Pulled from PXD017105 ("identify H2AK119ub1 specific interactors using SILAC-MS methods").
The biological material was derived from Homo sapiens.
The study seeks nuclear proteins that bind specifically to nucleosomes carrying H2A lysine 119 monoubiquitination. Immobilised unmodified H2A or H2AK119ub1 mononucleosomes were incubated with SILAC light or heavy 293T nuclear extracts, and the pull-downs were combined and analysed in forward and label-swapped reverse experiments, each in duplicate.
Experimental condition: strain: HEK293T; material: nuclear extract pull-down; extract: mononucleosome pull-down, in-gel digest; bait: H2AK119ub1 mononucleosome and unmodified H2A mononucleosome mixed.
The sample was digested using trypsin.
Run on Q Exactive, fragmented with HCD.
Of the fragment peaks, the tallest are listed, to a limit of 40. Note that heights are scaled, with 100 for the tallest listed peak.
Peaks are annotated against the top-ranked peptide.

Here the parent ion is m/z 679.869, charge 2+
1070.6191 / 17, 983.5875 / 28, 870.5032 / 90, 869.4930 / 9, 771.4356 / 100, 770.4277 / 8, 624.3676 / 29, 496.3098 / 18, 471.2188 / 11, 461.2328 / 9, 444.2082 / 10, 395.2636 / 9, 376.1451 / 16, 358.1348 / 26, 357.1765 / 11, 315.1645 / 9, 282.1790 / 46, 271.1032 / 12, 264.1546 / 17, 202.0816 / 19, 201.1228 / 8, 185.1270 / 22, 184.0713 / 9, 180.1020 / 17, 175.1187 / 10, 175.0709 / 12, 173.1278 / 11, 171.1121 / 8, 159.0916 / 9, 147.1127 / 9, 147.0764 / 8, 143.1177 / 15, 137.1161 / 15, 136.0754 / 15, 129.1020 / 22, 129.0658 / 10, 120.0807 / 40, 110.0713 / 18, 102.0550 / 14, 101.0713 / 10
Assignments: 101.0713: Imm-Q; 120.0807: Imm-F; 147.0764: a2+; 173.1278: SL-CO internal; 175.0709: b2+; 184.0713: SN-H2O internal; 185.1270: y1+; 201.1228: SL internal; 202.0816: SN internal; 271.1032: b3-H2O+; 282.1790: y2+; 315.1645: NSL internal; 358.1348: b4-H2O+; 376.1451: b4+; 395.2636: y3+; 471.2188: b5-H2O+; 496.3098: y4+; 624.3676: y5+; 771.4356: y6+; 870.5032: y7+; 983.5875: y8+; 1070.6191: y9+
Best hit: SSNSLVFQTLPR(+10.01) (near certain)
Calculated monoisotopic mass: 1357.7229 Da; Explained intensity: 71%; Bonds covered: 10 of 11; Species: Homo sapiens; Order not fixed by the main ion series: none